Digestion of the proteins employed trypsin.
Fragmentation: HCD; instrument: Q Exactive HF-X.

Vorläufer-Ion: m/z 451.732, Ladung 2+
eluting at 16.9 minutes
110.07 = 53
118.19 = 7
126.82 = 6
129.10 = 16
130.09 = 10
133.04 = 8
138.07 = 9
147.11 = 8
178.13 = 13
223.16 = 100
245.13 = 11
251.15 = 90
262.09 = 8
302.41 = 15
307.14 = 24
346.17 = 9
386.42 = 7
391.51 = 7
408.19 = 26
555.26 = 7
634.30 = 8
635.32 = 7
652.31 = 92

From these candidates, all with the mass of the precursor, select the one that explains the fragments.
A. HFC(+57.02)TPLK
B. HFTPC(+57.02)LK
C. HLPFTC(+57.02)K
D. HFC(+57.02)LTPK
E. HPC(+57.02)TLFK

C, i.e. HLPFTC(+57.02)K. In terms of matched b and y ions, the counts are 1 for A, 1 for B, 6 for C, 1 for D and 1 for E.

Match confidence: 0.99
Explained peaks:
imm. H 110.07
y1-H2O 129.10
y1-NH3 130.09
imm. C(cam) 133.04
y1 147.11
a2 223.16
int PF 245.13
b2 251.15
int TC(+57.02) 262.09
y2 307.14
int PFT 346.17
y3 408.19
y4 555.26
y5-H2O 634.30
y5 652.31